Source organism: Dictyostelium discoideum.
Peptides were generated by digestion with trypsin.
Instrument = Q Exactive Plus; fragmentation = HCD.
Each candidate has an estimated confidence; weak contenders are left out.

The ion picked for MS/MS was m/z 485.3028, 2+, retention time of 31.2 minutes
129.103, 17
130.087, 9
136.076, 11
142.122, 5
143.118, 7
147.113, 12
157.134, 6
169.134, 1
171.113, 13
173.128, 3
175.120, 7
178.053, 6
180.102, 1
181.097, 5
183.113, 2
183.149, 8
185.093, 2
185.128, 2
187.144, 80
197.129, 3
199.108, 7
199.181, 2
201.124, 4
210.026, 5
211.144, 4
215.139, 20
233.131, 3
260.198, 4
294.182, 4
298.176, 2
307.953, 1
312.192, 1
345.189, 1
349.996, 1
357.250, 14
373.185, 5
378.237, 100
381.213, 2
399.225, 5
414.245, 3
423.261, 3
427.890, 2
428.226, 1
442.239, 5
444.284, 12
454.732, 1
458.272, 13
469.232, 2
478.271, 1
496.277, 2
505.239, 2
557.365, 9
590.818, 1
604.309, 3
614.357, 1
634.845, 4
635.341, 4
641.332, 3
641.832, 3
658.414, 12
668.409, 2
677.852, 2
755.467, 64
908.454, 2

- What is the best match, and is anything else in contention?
  - TIPTISPIK, probability 99%

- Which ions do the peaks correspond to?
  - 129.103: y1-H2O
- 130.087: y1-NH3
- 147.113: y1
- 171.113: internal PT-CO
- 173.128: internal IS-CO
- 181.097: internal PT-H2O
- 183.113: internal IS-H2O
- 183.149: internal IP-CO
- 185.093: internal SP
- 187.144: a2
- 197.129: b2-H2O
- 199.108: internal PT
- 201.124: internal IS
- 211.144: internal IP
- 215.139: b2
- 260.198: y2
- 294.182: b3-H2O
- 298.176: internal ISP
- 312.192: b3
- 357.250: y3
- 378.237: y7++
- 399.225: internal PTIS
- 444.284: y4
- 496.277: internal PTISP
- 557.365: y5
- 658.414: y6
- 755.467: y7

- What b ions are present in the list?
  b2 and b3.

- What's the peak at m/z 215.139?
  m/z 215.139 is assigned as b2, that is, the first 2 residues (TI), charge 1+.

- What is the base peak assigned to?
  What appears at m/z 378.237 is y7++, namely the last 7 residues (PTISPIK), charge 2+.

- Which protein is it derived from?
  WD40-like domain-containing protein (DDB_G0289701, Q54H52), residues 560 to 568.